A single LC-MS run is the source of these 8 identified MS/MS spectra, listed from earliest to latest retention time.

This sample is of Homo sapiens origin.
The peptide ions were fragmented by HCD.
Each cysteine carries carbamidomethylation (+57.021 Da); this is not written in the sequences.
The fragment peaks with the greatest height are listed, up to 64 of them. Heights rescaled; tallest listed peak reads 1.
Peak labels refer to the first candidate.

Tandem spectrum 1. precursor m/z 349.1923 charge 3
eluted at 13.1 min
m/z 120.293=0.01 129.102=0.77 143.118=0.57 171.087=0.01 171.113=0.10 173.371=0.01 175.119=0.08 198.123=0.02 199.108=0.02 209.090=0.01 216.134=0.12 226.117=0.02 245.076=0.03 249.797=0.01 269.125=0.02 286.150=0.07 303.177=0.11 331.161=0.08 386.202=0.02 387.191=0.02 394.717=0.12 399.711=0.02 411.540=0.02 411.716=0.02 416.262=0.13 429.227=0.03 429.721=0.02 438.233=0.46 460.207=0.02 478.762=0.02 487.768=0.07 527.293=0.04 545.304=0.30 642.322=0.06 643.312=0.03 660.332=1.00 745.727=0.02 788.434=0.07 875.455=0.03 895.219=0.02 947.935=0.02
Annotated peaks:
| m/z | ion |
|---|---|
| 143.12 | a2+ |
| 171.11 | b2+ |
| 175.12 | y1+ |
| 198.12 | int(SK-H2O) |
| 216.13 | int(SK) |
| 245.08 | int(DE) |
| 286.15 | y2-NH3+ |
| 303.18 | y2+ |
| 331.16 | int(SKD) |
| 386.20 | y6-NH3++ |
| 394.72 | y6++ |
| 416.26 | y3+ |
| 429.23 | y7-H2O++ |
| 429.72 | y7-NH3++ |
| 438.23 | y7++ |
| 460.21 | int(SKDE) |
| 478.76 | y8-H2O++ |
| 487.77 | y8++ |
| 527.29 | y4-H2O+ |
| 545.30 | y4+ |
| 642.32 | y5-H2O+ |
| 660.33 | y5+ |
| 875.46 | y7+ |
Proposed peptides:
- AVSKDELQR (confidence 0.99)
Mods: none
Calculated monoisotopic mass: 1044.5564 Da

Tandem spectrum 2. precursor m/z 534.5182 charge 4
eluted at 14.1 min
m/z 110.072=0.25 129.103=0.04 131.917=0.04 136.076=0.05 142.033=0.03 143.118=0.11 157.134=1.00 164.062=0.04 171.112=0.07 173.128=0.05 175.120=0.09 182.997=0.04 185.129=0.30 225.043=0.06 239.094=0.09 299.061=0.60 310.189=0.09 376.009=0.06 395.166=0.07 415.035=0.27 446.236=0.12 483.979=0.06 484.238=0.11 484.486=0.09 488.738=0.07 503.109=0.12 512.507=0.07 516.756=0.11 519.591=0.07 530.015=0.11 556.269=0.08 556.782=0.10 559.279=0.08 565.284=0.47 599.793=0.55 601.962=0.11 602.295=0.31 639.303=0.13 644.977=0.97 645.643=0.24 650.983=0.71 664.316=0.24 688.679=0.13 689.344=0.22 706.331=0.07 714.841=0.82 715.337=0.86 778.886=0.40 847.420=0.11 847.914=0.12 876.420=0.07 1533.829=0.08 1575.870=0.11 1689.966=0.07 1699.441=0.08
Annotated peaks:
| m/z | ion |
|---|---|
| 110.07 | immonium H |
| 136.08 | immonium Y |
| 157.13 | a2+ |
| 175.12 | y1+ |
| 185.13 | b2+ |
| 395.17 | int(EQH) |
| 446.24 | y8++ |
| 516.76 | y18++++ |
| 519.59 | y14+++ |
| 530.02 | precursor-H2O++++ |
| 556.27 | y10++ |
| 565.28 | y15+++ |
| 599.79 | y11++ |
| 602.30 | b17+++ |
| 650.98 | y17+++ |
| 664.32 | y12++ |
| 688.68 | y18+++ |
| 706.33 | y13-NH3++ |
| 714.84 | y13++ |
| 715.34 | y13++ M+1 |
| 778.89 | y14++ |
| 847.42 | y15++ |
| 847.91 | y15++ M+1 |
Proposed peptides:
- AIEQHKTESGYGSESSLRR (confidence 0.99)
Mods: none
Calculated monoisotopic mass: 2134.0403 Da

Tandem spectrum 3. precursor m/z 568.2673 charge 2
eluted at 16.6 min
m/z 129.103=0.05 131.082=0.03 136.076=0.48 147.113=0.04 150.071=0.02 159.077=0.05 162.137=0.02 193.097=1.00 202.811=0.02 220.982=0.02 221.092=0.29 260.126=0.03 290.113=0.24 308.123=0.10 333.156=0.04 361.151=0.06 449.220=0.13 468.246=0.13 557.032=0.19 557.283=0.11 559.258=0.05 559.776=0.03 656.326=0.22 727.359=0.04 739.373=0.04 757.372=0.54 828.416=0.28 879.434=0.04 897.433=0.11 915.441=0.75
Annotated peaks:
| m/z | ion |
|---|---|
| 129.10 | y1-H2O+ |
| 131.08 | int(SA-CO) |
| 136.08 | immonium Y |
| 147.11 | y1+ |
| 159.08 | int(SA) |
| 193.10 | a2+ |
| 221.09 | b2+ |
| 260.13 | int(SAT) |
| 290.11 | b3-H2O+ |
| 308.12 | b3+ |
| 361.15 | b4-H2O+ |
| 449.22 | y9-H2O++ |
| 468.25 | y4+ |
| 559.26 | precursor-H2O++ |
| 656.33 | y6+ |
| 757.37 | y7+ |
| 828.42 | y8+ |
| 897.43 | y9-H2O+ |
| 915.44 | y9+ |
Proposed peptides:
- GYSATSTSSFK (confidence 0.99)
Mods: none
Calculated monoisotopic mass: 1134.5193 Da

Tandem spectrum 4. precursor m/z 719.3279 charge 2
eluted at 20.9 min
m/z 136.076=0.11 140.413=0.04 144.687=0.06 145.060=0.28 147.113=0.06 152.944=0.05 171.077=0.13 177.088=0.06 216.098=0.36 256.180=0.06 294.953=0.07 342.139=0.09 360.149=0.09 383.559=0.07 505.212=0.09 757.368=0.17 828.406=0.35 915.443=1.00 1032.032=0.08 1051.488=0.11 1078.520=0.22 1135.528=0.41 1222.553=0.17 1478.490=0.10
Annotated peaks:
| m/z | ion |
|---|---|
| 136.08 | immonium Y |
| 145.06 | b2+ |
| 147.11 | y1+ |
| 216.10 | b3+ |
| 342.14 | b5-H2O+ |
| 360.15 | b5+ |
| 505.21 | b6-H2O+ |
| 757.37 | y7+ |
| 828.41 | y8+ |
| 915.44 | y9+ |
| 1078.52 | y10+ |
| 1135.53 | y11+ |
| 1222.55 | y12+ |
Proposed peptides:
- SGASGYSATSTSSFK (confidence 0.99)
Mods: none
Calculated monoisotopic mass: 1436.6420 Da

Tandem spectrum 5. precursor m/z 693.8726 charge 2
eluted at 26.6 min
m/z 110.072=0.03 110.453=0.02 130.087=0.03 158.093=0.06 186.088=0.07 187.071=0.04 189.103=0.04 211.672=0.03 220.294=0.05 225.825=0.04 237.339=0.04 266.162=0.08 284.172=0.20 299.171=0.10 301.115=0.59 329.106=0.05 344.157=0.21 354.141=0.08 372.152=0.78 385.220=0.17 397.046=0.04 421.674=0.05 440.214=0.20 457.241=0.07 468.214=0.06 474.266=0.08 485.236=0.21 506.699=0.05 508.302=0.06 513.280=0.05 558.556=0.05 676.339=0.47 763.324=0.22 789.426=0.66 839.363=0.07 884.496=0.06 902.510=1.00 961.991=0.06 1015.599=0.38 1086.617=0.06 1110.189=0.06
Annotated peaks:
| m/z | ion |
|---|---|
| 110.07 | immonium H |
| 130.09 | y1-NH3+ |
| 158.09 | int(NA-CO) |
| 186.09 | int(NA) |
| 187.07 | b2+ |
| 266.16 | y2-H2O+ |
| 284.17 | y2+ |
| 299.17 | int(NAI) |
| 301.12 | b3+ |
| 344.16 | a4+ |
| 354.14 | b4-H2O+ |
| 372.15 | b4+ |
| 385.22 | y3+ |
| 457.24 | a5+ |
| 468.21 | b5-NH3+ |
| 485.24 | b5+ |
| 508.30 | y8++ |
| 513.28 | y4+ |
| 676.34 | y5+ |
| 789.43 | y6+ |
| 884.50 | y7-H2O+ |
| 902.51 | y7+ |
| 1015.60 | y8+ |
Proposed peptides:
- ADNAIIIYQTHK (confidence 0.99)
Mods: none
Calculated monoisotopic mass: 1385.7303 Da

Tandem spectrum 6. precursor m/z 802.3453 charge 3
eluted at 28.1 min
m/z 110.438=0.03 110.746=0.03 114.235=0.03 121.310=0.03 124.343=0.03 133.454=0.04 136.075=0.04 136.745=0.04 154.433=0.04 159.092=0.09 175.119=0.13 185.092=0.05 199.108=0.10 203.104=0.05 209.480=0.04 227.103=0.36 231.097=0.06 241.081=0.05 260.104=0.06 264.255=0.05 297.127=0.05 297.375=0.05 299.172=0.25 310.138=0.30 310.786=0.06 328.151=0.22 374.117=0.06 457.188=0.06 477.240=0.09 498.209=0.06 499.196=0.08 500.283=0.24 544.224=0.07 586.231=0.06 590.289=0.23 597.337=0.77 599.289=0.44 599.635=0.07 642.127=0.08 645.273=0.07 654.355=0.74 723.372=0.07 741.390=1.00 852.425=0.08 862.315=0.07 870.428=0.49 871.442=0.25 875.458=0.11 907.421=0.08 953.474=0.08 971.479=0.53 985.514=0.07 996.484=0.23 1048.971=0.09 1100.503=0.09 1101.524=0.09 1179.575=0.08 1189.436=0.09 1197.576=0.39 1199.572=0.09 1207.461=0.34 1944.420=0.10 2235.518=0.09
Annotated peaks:
| m/z | ion |
|---|---|
| 159.09 | immonium W |
| 175.12 | y1+ |
| 199.11 | int(PE-CO) |
| 203.10 | int(ET-CO) |
| 227.10 | int(PE) |
| 231.10 | int(ET) |
| 299.17 | y5++ |
| 310.14 | int(PET-H2O) |
| 328.15 | int(PET) |
| 374.12 | int(EED) |
| 477.24 | y9-H2O++ |
| 498.21 | b4-H2O+ |
| 499.20 | b4-NH3+ |
| 500.28 | y4+ |
| 544.22 | int(PETES) |
| 586.23 | b5-NH3+ |
| 590.29 | y11-H2O++ |
| 597.34 | y5+ |
| 599.29 | y11++ |
| 654.36 | y6+ |
| 723.37 | y7-H2O+ |
| 741.39 | y7+ |
| 852.43 | y8-H2O+ |
| 870.43 | y8+ |
| 953.47 | y9-H2O+ |
| 971.48 | y9+ |
| 1179.58 | y11-H2O+ |
| 1189.44 | b11-H2O+ |
| 1197.58 | y11+ |
| 1207.46 | b11+ |
Proposed peptides:
- QSWNSSGSEEDPETESGPPVER picked at isotope +1 (confidence 0.90)
Mods: none
Calculated monoisotopic mass: 2403.0099 Da

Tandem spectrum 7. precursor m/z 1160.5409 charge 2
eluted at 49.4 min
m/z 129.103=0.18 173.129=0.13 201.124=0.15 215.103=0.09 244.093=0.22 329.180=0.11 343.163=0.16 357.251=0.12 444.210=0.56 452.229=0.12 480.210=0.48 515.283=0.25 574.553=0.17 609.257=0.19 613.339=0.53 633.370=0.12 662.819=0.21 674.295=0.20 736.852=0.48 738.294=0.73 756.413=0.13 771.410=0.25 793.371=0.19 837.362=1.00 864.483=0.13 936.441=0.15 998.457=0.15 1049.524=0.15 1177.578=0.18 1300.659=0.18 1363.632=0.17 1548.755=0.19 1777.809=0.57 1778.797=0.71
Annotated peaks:
| m/z | ion |
|---|---|
| 129.10 | y1-H2O+ |
| 173.13 | a2+ |
| 201.12 | b2+ |
| 215.10 | int(DV) |
| 244.09 | int(QD) |
| 329.18 | b3+ |
| 343.16 | int(QDV) |
| 444.21 | b4+ |
| 480.21 | y4+ |
| 609.26 | y5+ |
| 738.29 | y6+ |
| 837.36 | y7+ |
| 936.44 | y8+ |
| 1049.52 | y9+ |
| 1177.58 | y10+ |
| 1363.63 | y11+ |
| 1548.76 | y13+ |
| 1777.81 | y16+ |
Proposed peptides:
- SLQDVGGDANWQLVVEEGEM[Oxidation]K (confidence 0.99)
Mods: oxidation on M20
Calculated monoisotopic mass: 2319.0689 Da

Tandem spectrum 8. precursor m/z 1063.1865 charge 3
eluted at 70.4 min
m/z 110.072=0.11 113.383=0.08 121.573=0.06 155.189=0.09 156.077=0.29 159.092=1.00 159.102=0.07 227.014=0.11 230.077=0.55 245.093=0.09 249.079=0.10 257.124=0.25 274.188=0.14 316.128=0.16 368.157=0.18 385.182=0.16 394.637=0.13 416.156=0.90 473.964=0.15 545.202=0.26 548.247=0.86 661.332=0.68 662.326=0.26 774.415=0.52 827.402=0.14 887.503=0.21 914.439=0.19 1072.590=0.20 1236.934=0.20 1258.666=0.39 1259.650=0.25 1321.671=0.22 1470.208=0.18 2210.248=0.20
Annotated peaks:
| m/z | ion |
|---|---|
| 110.07 | immonium H |
| 156.08 | y1+ |
| 159.09 | immonium W |
| 230.08 | b2+ |
| 257.12 | y2+ |
| 316.13 | int(WE) |
| 368.16 | y3-NH3+ |
| 385.18 | y3+ |
| 416.16 | b3+ |
| 545.20 | b4+ |
| 548.25 | y4+ |
| 661.33 | y5+ |
| 774.42 | y6+ |
| 887.50 | y7+ |
| 1072.59 | y9+ |
| 1258.67 | y11+ |
| 1321.67 | y23++ |
| 1470.21 | y25-H2O++ |
Proposed peptides:
- NDWETTIENFHVVETLADNAIIIYQTH picked at isotope +1 (confidence 0.90)
Mods: none
Calculated monoisotopic mass: 3185.5306 Da